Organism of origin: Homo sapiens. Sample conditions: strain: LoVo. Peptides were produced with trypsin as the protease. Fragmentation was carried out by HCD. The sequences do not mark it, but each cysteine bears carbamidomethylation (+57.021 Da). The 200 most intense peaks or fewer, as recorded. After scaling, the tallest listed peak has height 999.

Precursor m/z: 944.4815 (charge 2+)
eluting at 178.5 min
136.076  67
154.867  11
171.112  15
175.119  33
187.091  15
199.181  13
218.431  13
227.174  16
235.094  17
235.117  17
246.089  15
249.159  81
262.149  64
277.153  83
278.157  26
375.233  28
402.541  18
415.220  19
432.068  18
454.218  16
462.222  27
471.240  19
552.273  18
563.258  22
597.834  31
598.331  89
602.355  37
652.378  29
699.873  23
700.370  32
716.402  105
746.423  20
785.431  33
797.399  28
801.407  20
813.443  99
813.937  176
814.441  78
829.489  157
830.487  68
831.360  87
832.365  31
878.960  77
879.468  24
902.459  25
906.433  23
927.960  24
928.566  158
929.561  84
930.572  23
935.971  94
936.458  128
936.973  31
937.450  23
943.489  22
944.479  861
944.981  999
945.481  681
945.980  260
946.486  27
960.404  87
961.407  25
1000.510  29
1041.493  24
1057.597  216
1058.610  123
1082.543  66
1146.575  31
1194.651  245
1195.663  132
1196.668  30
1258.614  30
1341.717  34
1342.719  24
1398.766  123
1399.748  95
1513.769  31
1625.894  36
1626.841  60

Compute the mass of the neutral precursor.
Result 1886.948 Da; calc: (m/z − 1.00728) × 2.

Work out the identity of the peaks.
175.119 [y1] | 262.149 [y2] | 375.233 [y3] | 602.355 [y5] | 716.402 [y6] | 829.489 [y7] | 928.566 [y8] | 1057.597 [y9] | 1194.651 [y10] | 597.834 [y10++] | 1341.717 [y11] | 1398.766 [y12] | 699.873 [y12++] | 1625.894 [y15] | 813.443 [y15++] | 878.960 [y16++] | 831.360 [b8] | 960.404 [b9] | 1626.841 [b15] | 235.094 [a2] | 935.971 [prec-NH3++] | 944.479 [prec++] | 171.112 [internal GL] | 199.181 [internal LI-CO] | 227.174 [internal LI] | 246.089 [internal MGG] | 700.370 [y12++ M+1] | 830.487 [y7 M+1] | 832.365 [b8 M+1] | 879.468 [y16++ M+1] | 929.561 [y8 M+1] | 930.572 [y8 M+2] | 944.981 [prec++ M+1] | 945.481 [prec++ M+2] | 945.980 [prec++ M+3] | 961.407 [b9 M+1] | 1195.663 [y10 M+1] | 1196.668 [y10 M+2] | 1342.719 [y11 M+1]

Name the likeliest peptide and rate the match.
- MMGGLGFHEVLNNLISR (0.99)

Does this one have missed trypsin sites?
No site was missed.